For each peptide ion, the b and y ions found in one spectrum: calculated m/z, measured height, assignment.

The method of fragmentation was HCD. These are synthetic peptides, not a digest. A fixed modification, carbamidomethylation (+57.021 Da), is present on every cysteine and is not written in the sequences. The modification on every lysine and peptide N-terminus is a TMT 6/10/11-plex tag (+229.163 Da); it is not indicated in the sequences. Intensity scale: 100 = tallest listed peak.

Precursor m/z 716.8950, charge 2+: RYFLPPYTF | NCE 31
166.09 (11.0) [y_1] / 267.13 (25.0) [y_2] / 386.27 (6.0) [b_1] / 405.25 (15.0) [b_4^2] / 453.77 (100.0) [b_5^2]
502.30 (69.0) [b_6^2] / 527.25 (9.0) [y_4] / 549.33 (2.0) [b_2] / 583.83 (68.0) [b_7^2] / 624.30 (87.0) [y_5]
634.36 (52.0) [b_8^2] / 696.40 (17.0) [b_3] / 737.39 (2.0) [y_6] / 809.49 (79.0) [b_4] / 906.54 (6.0) [b_5]
1166.66 (25.0) [b_7] / 1267.70 (3.0) [b_8]

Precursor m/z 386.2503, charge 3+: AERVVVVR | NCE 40
175.12 (100.0) [y_1] / 274.19 (12.0) [y_2] / 293.68 (24.0) [b_3^2] / 301.21 (18.0) [b_1] / 343.21 (9.0) [b_4^2]
364.25 (4.0) [y_6^2] / 373.26 (27.0) [y_3] / 392.75 (10.0) [b_5^2] / 430.25 (14.0) [b_2] / 442.28 (3.0) [b_6^2]
472.32 (30.0) [y_4] / 571.39 (19.0) [y_5] / 784.49 (2.0) [b_5]

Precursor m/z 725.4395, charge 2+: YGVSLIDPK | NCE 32
376.28 (3.0) [y_1] / 393.23 (6.0) [b_1] / 450.26 (4.0) [b_2] / 473.33 (100.0) [y_2] / 549.32 (8.0) [b_3]
588.36 (4.0) [y_3] / 636.36 (6.0) [b_4] / 701.44 (2.0) [y_4] / 749.44 (7.0) [b_5] / 814.52 (1.0) [y_5]
862.52 (6.0) [b_6] / 901.56 (4.0) [y_6] / 977.55 (61.0) [b_7] / 1057.65 (3.0) [y_8]

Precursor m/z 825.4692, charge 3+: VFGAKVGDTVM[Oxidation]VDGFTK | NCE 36
329.24 (31.0) [b_1] / 376.28 (25.0) [y_1] / 476.31 (11.0) [b_2] / 477.32 (23.0) [y_2] / 481.32 (15.0) [b_5^2]
530.85 (11.0) [b_6^2] / 533.33 (4.0) [b_3] / 559.36 (6.0) [b_7^2] / 604.37 (5.0) [b_4] / 616.87 (100.0) [b_8^2]
624.39 (7.0) [y_3] / 667.40 (30.0) [b_9^2] / 681.41 (66.0) [y_4] / 716.93 (32.0) [b_10^2] / 790.45 (17.0) [b_11^2]
796.44 (32.0) [y_5] / 839.98 (4.0) [b_12^2] / 895.51 (18.0) [y_6] / 897.50 (10.0) [b_13^2] / 926.01 (2.0) [b_14^2]
961.62 (4.0) [b_5] / 999.54 (2.0) [b_15^2] / 1000.05 (4.0) [y_15^2] / 1050.07 (2.0) [b_16^2] / 1060.69 (3.0) [b_6]
1073.58 (6.0) [y_16^2] / 1141.61 (2.0) [y_8] / 1232.74 (7.0) [b_8] / 1242.66 (6.0) [y_9] / 1333.79 (3.0) [b_9]
1414.71 (2.0) [y_11] / 1432.86 (3.0) [b_10] / 1513.78 (1.0) [y_12]

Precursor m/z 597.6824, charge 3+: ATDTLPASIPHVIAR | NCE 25
175.12 (2.0) [y_1] / 298.19 (3.0) [y_5^2] / 301.21 (1.0) [b_1] / 346.71 (46.0) [y_6^2] / 359.24 (3.0) [y_3]
403.26 (3.0) [y_7^2] / 446.77 (4.0) [y_8^2] / 458.31 (4.0) [y_4] / 517.28 (6.0) [b_3] / 530.82 (48.0) [y_10^2]
587.36 (2.0) [y_11^2] / 595.37 (6.0) [y_5] / 618.33 (27.0) [b_4] / 667.37 (3.0) [b_11^2] / 692.42 (100.0) [y_6]
716.90 (2.0) [b_12^2] / 731.41 (83.0) [b_5] / 773.45 (3.0) [b_13^2] / 805.50 (4.0) [y_7] / 808.96 (2.0) [b_14^2]
892.54 (12.0) [y_8] / 899.50 (4.0) [b_7] / 963.57 (6.0) [y_9] / 986.54 (13.0) [b_8] / 1060.63 (17.0) [y_10]
1099.62 (11.0) [b_9]

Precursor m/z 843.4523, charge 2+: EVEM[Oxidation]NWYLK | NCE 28
359.21 (72.0) [b_1] / 376.28 (100.0) [y_1] / 458.28 (46.0) [b_2] / 489.36 (52.0) [y_2] / 587.32 (48.0) [b_3]
652.42 (43.0) [y_3] / 734.36 (12.0) [b_4] / 838.50 (25.0) [y_4] / 848.40 (18.0) [b_5] / 952.55 (19.0) [y_5]
1034.48 (14.0) [b_6] / 1197.54 (13.0) [b_7] / 1228.62 (11.0) [y_7] / 1310.63 (13.0) [b_8] / 1327.69 (8.0) [y_8]